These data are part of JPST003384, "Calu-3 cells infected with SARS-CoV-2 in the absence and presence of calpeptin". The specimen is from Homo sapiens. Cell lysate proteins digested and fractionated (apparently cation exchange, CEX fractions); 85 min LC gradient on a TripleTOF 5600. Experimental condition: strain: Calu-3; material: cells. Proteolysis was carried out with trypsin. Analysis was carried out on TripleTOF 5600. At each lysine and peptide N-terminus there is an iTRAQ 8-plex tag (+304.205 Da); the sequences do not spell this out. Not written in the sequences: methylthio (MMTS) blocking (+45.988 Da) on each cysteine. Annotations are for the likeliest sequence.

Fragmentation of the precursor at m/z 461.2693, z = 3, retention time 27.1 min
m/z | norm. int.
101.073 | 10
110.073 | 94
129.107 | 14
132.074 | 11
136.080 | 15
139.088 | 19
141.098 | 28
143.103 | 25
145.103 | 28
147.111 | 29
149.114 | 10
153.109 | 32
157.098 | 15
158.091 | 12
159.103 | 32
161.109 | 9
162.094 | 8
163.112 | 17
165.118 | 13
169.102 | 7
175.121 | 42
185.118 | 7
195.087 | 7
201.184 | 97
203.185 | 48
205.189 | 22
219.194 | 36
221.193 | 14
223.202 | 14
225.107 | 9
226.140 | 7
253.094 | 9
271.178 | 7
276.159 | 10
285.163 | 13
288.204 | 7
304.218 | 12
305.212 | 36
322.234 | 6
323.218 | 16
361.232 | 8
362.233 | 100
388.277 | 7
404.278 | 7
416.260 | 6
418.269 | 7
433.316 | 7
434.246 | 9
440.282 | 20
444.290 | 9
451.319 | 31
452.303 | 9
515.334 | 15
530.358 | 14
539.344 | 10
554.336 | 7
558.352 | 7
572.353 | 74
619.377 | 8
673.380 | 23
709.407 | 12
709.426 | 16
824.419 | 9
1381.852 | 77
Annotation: y1 at 175.12, y2 at 288.20, y3 at 416.26, y4 at 515.33, y5 at 572.35, y6 at 709.41, b1 at 362.23, b3 at 558.35, b4 at 673.38, y1-NH3 at 158.09, y2-NH3 at 271.18, a3 at 530.36, imm. H at 110.07, intact tag at 305.21
Peptide candidates:
1) GPVDHGVQIR [99%]
Modified residues: only the fixed ones; Mass error: +5.8 ppm; Matched intensity: 33%; Cleavages seen: 8 of 9; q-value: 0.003; Protein match: Cingulin (CGN, Q9P2M7); Location: 12-21; Protein's organism: Homo sapiens; Precursor neutral mass: 1380.786 Da; Stretches of unproven order: P2-V3